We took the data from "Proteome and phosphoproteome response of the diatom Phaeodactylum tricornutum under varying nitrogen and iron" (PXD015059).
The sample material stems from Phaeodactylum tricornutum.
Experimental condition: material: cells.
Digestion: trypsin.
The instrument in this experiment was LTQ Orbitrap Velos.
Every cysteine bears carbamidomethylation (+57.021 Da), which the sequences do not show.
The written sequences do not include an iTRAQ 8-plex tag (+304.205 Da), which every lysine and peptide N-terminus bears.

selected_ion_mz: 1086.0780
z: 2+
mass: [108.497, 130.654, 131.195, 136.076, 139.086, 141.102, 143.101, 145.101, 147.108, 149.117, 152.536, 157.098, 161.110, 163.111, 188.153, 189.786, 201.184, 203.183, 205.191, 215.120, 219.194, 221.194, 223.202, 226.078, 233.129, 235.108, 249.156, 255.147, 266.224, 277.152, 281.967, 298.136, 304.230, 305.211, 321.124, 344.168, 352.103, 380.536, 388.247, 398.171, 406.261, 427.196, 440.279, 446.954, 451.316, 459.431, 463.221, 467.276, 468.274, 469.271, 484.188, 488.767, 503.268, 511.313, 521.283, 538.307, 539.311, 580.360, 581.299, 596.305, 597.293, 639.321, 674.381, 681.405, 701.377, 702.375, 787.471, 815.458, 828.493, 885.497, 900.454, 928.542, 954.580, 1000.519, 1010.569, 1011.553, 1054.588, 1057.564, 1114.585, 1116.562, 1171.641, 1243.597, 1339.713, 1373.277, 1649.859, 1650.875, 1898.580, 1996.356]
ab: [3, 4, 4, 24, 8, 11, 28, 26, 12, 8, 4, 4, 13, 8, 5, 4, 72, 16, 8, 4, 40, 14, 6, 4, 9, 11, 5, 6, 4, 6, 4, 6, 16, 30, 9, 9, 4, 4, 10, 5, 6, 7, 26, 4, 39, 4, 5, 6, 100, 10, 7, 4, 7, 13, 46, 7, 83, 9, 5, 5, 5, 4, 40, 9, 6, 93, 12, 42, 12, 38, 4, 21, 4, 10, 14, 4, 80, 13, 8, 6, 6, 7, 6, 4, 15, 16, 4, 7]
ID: YAYIIENDGFTEK - 0.99
Theoretical neutral mass: 2170.1408 Da
Mass error: +0.3 ppm
Species: Phaeodactylum tricornutum
Observed mass: 2170.141 Da
Stretches of unproven order: E6-N7, G9-F10
Fragment assignments: y1 (451.316); y2 (580.360); y3 (681.405); y5 (885.497); y6 (1000.519); y8 (1243.597); b1 (468.274); b2 (539.311); b3 (702.375); b4 (815.458); b5 (928.542); a1 (440.279); a2 (511.313); a3 (674.381); int. AY (235.108); int. YI (277.152); imm Y (136.076); cleaved tag (305.211)